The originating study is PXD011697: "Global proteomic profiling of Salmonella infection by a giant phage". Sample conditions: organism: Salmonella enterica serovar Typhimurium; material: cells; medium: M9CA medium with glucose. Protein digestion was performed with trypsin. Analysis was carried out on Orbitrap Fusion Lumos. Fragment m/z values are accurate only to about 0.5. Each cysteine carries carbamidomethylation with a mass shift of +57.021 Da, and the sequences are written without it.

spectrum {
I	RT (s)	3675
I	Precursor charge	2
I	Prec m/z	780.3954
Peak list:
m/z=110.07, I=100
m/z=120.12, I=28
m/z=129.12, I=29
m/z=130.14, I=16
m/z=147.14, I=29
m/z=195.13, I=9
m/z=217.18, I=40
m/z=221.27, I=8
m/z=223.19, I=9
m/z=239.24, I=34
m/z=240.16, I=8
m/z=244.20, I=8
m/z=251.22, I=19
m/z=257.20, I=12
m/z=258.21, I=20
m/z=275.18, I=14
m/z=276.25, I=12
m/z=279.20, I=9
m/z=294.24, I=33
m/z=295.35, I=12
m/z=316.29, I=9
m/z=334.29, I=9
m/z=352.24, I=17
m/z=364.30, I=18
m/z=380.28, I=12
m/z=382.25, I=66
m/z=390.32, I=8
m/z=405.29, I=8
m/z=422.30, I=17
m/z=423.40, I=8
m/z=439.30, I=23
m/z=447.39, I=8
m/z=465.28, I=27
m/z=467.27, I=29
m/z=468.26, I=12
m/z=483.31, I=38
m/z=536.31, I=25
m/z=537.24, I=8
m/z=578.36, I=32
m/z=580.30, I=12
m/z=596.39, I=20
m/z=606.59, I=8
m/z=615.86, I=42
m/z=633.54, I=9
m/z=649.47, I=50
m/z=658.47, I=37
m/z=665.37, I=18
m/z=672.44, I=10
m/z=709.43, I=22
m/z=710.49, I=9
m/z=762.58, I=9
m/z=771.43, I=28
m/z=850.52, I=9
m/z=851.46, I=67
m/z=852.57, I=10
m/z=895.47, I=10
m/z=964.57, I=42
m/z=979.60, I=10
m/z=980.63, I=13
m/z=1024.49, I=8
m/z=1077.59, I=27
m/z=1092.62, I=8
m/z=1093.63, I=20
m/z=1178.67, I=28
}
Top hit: MIHTLLGEENFQK
Estimated probability: 50%
Alternative assignments: MLHTLLGEENFQK (50%)
Mass alone cannot separate the I and L versions.
Fragment matches (first sequence): {"Imm-H": 110.07, "y7": 851.46, "b3": 382.25, "y8": 964.57, "a2": 217.18, "b4": 483.31, "y11^2": 658.47, "b5-18": 578.36, "y1": 147.14, "y1-18": 129.12, "Imm-F": 120.12, "precursor-18^2": 771.43, "y10": 1178.67, "b4-18": 465.28, "y9": 1077.59, "y4": 536.31, "b6": 709.43, "b5": 596.39, "y2-17": 258.21, "b3-18": 364.30, "y5": 665.37, "y3": 422.30, "y2": 275.18, "y2-18": 257.20, "y7 isotope": 852.57, "b8": 895.47, "b6 isotope": 710.49, "b9": 1024.49, "y3-17": 405.29, "y4 isotope": 537.24}